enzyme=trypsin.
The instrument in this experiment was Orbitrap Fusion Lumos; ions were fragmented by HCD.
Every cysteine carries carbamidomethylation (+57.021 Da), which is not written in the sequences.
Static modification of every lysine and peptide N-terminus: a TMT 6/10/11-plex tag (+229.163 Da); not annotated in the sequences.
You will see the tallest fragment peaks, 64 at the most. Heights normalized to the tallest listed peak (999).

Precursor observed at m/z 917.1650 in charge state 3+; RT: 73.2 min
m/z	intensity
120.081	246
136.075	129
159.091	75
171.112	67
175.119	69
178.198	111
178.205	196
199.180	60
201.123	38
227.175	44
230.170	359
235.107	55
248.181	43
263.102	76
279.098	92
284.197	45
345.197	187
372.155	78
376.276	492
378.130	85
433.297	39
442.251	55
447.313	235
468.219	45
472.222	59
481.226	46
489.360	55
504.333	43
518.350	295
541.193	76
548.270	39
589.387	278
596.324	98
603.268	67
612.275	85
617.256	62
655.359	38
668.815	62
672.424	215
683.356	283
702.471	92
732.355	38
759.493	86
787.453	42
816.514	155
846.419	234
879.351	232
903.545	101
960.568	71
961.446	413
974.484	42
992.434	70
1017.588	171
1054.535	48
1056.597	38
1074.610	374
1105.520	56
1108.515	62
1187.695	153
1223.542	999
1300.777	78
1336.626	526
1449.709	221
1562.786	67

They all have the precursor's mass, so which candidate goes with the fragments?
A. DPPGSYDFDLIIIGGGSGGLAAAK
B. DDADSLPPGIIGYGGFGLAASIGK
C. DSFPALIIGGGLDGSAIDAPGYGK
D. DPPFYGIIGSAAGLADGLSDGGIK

Which one? A, DPPGSYDFDLIIIGGGSGGLAAAK. Matched b and y ions by option: 24 for A, 4 for B, 3 for C and 4 for D.

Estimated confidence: near certain
Labelled peaks:
1223.542 b9
1336.626 b10
376.276 y1
961.446 b7
1074.610 y11
230.170 whole tag
518.350 y3
683.356 b5
589.387 y4
120.081 Imm-F
447.313 y2
846.419 b6
1449.709 b11
345.197 b1
1017.588 y10
816.514 y7
1187.695 y12
136.075 Imm-Y
903.545 y8
596.324 b4
702.471 y5
279.098 int(YD)
759.493 y6
378.130 int(DFD)
1300.777 y13
263.102 int(DF)
541.193 int(YDFD)
960.568 y9
1562.786 b12
171.112 int(IG)
1108.515 b8
617.256 int(PPGSYD)
199.180 int(LI-CO)
442.251 b2
235.107 int(DF-CO)
284.197 int(IIG)
227.175 int(LI)
1056.597 y11-H2O
655.359 a5